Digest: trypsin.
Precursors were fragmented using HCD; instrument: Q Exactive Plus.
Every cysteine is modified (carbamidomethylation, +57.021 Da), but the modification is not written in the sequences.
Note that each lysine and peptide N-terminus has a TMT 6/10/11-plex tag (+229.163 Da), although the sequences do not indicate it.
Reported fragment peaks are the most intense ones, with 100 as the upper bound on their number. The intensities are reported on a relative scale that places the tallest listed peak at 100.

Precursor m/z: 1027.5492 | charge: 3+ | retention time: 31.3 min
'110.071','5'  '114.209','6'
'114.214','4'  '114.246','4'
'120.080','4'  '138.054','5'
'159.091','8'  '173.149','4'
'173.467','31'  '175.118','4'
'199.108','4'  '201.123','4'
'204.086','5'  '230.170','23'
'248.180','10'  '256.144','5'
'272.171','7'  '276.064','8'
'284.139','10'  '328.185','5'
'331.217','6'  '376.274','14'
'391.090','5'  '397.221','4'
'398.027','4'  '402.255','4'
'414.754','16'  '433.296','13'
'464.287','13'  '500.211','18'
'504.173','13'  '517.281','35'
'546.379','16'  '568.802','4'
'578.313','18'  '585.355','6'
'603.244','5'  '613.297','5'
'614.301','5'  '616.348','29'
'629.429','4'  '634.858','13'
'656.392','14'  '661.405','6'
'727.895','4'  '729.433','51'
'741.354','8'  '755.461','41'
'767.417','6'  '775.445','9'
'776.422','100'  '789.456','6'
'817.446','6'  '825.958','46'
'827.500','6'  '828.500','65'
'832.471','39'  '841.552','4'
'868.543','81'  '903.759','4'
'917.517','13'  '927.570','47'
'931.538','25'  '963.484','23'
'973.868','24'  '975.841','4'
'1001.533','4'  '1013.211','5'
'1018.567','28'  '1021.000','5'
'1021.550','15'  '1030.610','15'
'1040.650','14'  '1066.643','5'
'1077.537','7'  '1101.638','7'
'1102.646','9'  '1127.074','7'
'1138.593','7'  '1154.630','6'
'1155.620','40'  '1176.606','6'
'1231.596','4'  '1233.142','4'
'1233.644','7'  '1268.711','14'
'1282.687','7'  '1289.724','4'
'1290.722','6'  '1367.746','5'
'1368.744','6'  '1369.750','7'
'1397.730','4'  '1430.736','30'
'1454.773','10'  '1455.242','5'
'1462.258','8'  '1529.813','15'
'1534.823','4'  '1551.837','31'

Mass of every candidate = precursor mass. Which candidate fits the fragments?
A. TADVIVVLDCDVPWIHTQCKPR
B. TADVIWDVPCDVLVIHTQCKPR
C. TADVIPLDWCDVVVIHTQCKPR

TADVIVVLDCDVPWIHTQCKPR, choice A. Count of matched b and y ions: 32 for A, 18 for B and 18 for C.

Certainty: 99%
Explained peaks: 110.071 is imm. H, 159.091 is imm. W, 175.118 is y1, 230.170 is whole tag, 256.144 is internal PW-CO, 272.171 is y2, 276.064 is internal DC, 284.139 is internal PW, 328.185 is internal DVI, 331.217 is b1, 391.090 is internal DCD, 397.221 is internal PWI, 402.255 is b2, 504.173 is internal LDCD, 517.281 is b3, 578.313 is y7²⁺, 616.348 is b4, 629.429 is y3, 634.858 is y8²⁺, 727.895 is y9²⁺, 729.433 is b5, 767.417 is y10-H2O²⁺, 776.422 is y10²⁺, 789.456 is y4, 817.446 is y11-NH3²⁺, 825.958 is y11²⁺, 828.500 is b6, 917.517 is y5, 927.570 is b7, 963.484 is y13²⁺, 1001.533 is y6-NH3, 1018.567 is y6, 1021.000 is y14²⁺, 1021.550 is parent-H2O³⁺, 1040.650 is b8, 1077.537 is y15²⁺, 1127.074 is y16²⁺, 1138.593 is y7-NH3, 1155.620 is y7, 1176.606 is y17²⁺, 1233.142 is y18²⁺, 1233.644 is y18²⁺+i, 1268.711 is y8, 1282.687 is y19²⁺, 1430.736 is b11, 1454.773 is y9, 1529.813 is b12, 1534.823 is y10-NH3, 1551.837 is y10